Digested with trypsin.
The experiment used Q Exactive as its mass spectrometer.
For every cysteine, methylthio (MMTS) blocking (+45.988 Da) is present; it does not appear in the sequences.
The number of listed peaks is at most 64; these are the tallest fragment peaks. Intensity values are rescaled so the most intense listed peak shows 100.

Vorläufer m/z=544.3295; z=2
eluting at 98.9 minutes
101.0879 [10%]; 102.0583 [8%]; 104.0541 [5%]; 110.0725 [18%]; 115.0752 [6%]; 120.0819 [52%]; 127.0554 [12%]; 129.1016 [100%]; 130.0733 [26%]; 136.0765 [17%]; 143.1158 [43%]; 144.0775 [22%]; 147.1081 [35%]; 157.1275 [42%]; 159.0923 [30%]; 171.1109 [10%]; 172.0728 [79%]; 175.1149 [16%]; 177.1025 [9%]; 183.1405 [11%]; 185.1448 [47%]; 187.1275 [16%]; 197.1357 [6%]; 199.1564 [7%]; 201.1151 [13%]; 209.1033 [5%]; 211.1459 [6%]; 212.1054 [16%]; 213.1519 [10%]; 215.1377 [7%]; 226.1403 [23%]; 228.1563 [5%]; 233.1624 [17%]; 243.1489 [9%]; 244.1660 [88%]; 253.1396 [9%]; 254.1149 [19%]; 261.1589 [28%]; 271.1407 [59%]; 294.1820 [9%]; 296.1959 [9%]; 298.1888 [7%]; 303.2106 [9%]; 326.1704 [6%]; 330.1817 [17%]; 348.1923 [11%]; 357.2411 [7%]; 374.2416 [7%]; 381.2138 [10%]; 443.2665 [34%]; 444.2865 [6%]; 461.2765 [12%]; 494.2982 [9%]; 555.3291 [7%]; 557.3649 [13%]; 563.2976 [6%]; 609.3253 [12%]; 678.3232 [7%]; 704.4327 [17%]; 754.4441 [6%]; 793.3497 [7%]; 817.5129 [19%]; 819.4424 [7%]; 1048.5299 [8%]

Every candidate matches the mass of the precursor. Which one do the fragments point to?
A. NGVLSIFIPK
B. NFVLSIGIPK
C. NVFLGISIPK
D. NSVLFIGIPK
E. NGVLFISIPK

Which one? E, NGVLFISIPK. Ion types: b and y; matched: 5 for A, 1 for B, 3 for C, 1 for D and 7 for E.

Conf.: 0.99
Fragment assignments: F immonium 120.0819, y1-H2O 129.1016, a2 144.0775, b2 172.0728, a3 243.1489, y2 244.1660, b3-NH3 254.1149, b3 271.1407, int. FIS-H2O 330.1817, int. FIS 348.1923, int. LFI 374.2416, y4 444.2865, int. LFIS 461.2765, y5 557.3649, y6 704.4327, y7 817.5129